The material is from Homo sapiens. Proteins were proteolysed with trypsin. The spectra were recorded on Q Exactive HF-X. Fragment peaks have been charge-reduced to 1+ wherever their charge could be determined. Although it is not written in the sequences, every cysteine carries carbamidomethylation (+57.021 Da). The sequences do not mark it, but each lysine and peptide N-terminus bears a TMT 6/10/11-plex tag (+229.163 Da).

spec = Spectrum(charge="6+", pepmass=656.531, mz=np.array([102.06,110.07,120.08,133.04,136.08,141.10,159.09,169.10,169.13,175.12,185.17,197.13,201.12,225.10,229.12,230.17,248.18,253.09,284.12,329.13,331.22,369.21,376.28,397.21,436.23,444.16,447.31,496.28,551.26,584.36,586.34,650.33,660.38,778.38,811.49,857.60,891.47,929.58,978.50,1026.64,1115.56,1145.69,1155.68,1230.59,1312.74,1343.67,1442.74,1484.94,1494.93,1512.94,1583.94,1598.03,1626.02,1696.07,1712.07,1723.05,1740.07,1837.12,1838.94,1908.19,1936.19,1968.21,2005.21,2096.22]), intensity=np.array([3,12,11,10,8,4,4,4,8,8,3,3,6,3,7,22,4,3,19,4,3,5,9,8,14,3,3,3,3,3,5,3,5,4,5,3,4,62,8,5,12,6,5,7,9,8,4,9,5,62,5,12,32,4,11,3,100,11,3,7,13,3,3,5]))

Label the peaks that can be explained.
y1 +R	175.12
y3 +FN	436.23
y4 +D	551.26
y5 +V	650.33
y6 +Q	778.38
y7 +I	891.47
y8 +S	978.50
y9 +H	1115.56
y10 +D	1230.59
y11 +I	1343.67
y12 +V	1442.74
y16	1838.94
b5	929.58
b6 +P	1026.64
b7 +E	1155.68
b8 +K	1512.94
b9 +I	1626.02
b10 +N	1740.07
b11 +P	1837.12
b12 +V	1936.19
b13 +C	2096.22
b8-18	1494.93
b10-17	1723.05
a8	1484.94
a9	1598.03
a10	1712.07
a12	1908.19
internal PA-28	141.10
internal PA	169.10
internal PV-28	169.13
internal PV	197.13
internal SI	201.12
internal HS	225.10
internal DL	229.12
internal DH	253.09
internal PAD	284.12
internal CPA	329.13
internal PADL	397.21
internal CPAD	444.16
internal PADLV	496.28
internal PEK	584.36
internal PEKIN	811.49
imm(E)	102.06
imm(H)	110.07
imm(F)	120.08
imm(C(cam))	133.04
intact tag	230.17

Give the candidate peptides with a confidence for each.
KLGGDPEKINPVCPADLVIDHSIQVDFNR
ID confidence: 0.99